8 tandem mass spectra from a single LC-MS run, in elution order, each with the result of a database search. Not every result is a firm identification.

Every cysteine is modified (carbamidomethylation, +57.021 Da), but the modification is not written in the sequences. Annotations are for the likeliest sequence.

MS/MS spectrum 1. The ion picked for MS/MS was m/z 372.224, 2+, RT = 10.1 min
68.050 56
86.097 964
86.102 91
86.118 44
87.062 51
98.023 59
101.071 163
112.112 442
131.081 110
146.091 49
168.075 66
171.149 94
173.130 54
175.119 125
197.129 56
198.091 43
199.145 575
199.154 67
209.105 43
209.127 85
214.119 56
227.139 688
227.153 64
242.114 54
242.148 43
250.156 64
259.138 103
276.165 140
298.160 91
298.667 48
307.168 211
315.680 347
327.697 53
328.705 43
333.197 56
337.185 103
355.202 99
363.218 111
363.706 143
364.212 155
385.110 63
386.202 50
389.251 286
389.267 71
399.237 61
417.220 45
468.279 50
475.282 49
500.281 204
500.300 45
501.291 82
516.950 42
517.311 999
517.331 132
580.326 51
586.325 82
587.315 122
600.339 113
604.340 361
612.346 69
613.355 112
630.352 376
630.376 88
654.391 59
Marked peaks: -
ID: no reliable match

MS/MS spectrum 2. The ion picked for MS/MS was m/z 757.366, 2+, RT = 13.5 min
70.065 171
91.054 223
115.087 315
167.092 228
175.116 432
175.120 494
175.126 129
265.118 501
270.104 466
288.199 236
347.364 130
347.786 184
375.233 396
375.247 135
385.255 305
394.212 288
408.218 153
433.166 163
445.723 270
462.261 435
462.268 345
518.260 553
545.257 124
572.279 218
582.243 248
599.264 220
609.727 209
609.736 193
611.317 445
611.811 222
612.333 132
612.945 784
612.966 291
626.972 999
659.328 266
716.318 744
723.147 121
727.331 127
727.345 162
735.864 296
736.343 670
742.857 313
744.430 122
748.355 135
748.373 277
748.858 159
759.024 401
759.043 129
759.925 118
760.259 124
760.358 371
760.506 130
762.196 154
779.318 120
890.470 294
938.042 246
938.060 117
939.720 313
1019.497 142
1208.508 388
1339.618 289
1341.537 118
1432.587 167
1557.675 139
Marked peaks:
175.120 → y1 +R
288.199 → y2 +I
375.233 → y3 +S
462.268 → y4 +S
599.264 → y5 +D[+21.9819]
736.343 → y6 +H
611.317 → y11(2+)
1339.618 → b12
582.243 → y5-NH3
433.166 → b4-H2O
659.328 → b6-H2O
1208.508 → b11-H2O
265.118 → a2
748.355 → p-H2O(2+)
748.858 → p-NH3(2+)
ID: YEASILTHDSSIR with a sodium ion in place of a proton (+21.982 Da); the site is not settled
Conf.: 0.90

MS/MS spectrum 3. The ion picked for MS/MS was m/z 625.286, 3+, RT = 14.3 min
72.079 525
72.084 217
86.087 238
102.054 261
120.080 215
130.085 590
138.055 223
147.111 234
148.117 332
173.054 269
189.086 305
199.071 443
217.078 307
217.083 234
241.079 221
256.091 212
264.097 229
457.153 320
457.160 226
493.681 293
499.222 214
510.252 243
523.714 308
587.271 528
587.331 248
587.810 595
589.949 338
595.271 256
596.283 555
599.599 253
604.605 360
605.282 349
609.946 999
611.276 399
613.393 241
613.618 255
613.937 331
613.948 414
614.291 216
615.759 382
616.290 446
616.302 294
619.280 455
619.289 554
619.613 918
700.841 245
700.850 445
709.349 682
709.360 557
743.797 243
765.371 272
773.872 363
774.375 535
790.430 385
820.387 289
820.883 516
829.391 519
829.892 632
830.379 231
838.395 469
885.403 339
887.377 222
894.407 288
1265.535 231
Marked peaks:
147.111 → y1 +K
790.430 → y7
709.349 → y12(2+)
773.872 → y13(2+) +E
829.391 → y14(2+) +E[-18.0106]
217.083 → b2 +DT
457.160 → b4 +E[-18.0106]E
130.085 → y1-NH3
700.841 → y12-NH3(2+)
765.371 → y13-NH3(2+)
820.387 → y14-H2O(2+)
820.883 → y14-NH3(2+)
199.071 → b2-H2O
189.086 → a2
619.280 → p-H2O(3+)
619.613 → p-NH3(3+)
72.079 → immonium V
102.054 → immonium E
120.080 → immonium F
774.375 → y13(2+) 13C
829.892 → y14(2+) 13C
ID: DTE[-18.0106]EEDFHVDQVTTVK
Conf.: 0.25
Other contenders: DT[-18.0106]EEEDFHVDQVTTVK (0.10); something unlisted (0.65)
The fragments leave the site open.

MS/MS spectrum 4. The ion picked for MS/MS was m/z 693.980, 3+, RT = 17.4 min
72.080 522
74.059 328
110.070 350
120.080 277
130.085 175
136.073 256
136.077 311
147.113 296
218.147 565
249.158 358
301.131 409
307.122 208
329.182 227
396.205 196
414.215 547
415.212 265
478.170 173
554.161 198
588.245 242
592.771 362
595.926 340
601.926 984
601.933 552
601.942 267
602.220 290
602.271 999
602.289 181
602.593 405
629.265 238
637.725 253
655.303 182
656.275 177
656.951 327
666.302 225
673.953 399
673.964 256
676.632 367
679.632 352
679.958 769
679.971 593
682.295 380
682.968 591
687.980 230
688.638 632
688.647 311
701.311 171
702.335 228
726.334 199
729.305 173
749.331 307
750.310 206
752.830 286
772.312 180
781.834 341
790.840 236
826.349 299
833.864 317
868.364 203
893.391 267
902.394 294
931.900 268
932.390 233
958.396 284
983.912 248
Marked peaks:
147.113 → y1 +K
74.059 → y1(2+)
218.147 → y2 +A
749.331 → y7
833.864 → y15(2+)
902.394 → y16(2+) +H
601.933 → y16(3+)
983.912 → y17(2+) +Y
414.215 → b3 +LYH
592.771 → b10(2+)
666.302 → b11(2+) +F
931.900 → b16(2+)
130.085 → y1-NH3
329.182 → y3-H2O
781.834 → y14-NH3(2+)
893.391 → y16-H2O(2+)
396.205 → b3-H2O
958.396 → b17-H2O(2+)
249.158 → a2
687.980 → p-H2O(3+)
72.080 → immonium V
110.070 → immonium H
120.080 → immonium F
136.077 → immonium Y
602.271 → y16(3+) 13C
ID: LYHSEAFTVNFGDTEEAK, carrying a sodium ion in place of a proton (+21.982 Da) at an undetermined site
Conf.: 0.35
Other contenders: something unlisted (0.65)

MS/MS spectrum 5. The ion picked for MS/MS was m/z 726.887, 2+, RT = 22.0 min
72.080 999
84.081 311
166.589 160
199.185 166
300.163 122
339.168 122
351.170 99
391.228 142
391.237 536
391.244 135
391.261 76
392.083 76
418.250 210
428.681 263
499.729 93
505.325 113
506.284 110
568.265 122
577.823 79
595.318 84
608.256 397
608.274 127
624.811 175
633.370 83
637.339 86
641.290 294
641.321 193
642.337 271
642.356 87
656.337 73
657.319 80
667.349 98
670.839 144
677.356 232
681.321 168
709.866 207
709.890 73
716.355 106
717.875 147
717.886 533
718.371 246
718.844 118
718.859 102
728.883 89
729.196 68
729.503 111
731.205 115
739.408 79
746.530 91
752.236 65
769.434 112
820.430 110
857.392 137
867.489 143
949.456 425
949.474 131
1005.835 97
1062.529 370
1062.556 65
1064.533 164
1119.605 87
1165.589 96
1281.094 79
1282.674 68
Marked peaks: -
ID: no reliable match

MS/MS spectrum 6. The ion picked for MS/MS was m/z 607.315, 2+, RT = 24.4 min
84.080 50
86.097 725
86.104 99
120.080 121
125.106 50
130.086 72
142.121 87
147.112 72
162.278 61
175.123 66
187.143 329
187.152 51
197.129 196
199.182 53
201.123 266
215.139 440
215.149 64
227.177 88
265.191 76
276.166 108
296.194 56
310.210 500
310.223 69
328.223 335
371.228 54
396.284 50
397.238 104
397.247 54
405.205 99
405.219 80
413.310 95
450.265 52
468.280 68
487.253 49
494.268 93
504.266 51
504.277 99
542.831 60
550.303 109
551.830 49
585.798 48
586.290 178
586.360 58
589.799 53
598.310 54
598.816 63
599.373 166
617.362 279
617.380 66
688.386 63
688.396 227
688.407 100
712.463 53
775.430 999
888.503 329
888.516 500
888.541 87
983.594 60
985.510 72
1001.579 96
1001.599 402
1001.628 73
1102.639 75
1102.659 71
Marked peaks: -
ID: no confident match

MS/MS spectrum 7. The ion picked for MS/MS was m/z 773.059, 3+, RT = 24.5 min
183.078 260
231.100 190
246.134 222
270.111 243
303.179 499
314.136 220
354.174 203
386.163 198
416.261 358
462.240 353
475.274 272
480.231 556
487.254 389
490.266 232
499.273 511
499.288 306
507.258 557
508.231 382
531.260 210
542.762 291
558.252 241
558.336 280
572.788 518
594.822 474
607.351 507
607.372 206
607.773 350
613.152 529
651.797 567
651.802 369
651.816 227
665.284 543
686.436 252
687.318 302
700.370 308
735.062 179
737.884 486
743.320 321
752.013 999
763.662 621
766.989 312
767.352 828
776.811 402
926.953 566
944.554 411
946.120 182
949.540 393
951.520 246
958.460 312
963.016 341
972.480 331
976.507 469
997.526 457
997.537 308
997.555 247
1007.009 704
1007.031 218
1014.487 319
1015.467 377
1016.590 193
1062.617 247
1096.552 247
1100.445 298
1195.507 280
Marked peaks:
303.179 → y3 +AGR
416.261 → y4 +I
944.554 → y10
487.254 → b4
700.370 → b6 +VN
958.460 → b8 +EE
1015.467 → b9 +G
499.288 → y11-H2O(2+)
ID: [+26.0157]-AFLEVNEEGSEAAASTAVVIAGR
Conf.: 0.35
Other contenders: something unlisted (0.65)

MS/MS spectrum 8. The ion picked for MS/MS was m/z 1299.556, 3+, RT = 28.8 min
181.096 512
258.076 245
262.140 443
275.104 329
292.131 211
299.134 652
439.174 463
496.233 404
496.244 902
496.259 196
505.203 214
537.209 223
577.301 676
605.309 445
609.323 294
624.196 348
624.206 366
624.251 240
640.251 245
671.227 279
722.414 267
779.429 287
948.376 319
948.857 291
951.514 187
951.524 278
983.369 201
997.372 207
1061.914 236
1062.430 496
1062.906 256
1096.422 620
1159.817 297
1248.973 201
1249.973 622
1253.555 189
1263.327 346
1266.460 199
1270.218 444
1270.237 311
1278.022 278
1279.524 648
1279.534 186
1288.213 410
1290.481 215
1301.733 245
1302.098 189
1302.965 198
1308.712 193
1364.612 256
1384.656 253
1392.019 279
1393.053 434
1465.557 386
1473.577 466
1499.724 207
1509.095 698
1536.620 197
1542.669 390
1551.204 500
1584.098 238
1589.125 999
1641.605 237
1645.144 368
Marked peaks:
262.140 → y2 +DK
496.244 → y4 +SF
609.323 → y5 +L
722.414 → y6 +I
779.429 → y7 +G
951.514 → y9 +AT
292.131 → b2 +YQ
1061.914 → b19(2+)
1473.577 → b25(2+)
1509.095 → b26(2+) +A
1384.656 → y12-NH3
1499.724 → y13-NH3
275.104 → b2-NH3
1641.605 → b15-NH3
1290.481 → b23-NH3(2+)
ID: YQEDTCYGDAGSAFAVHDLEEDTWYATGILSFDK with a sodium ion in place of a proton (+21.982 Da); the site is not settled
Conf.: 0.40
Other contenders: something unlisted (0.60)

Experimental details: Derived from Homo sapiens. Sample conditions: run type: pooled QC; method: iterative MS/MS, 8 µl injection, HSA/immunoglobulin depleted. The sample was digested using trypsin. Dissociation method: CID.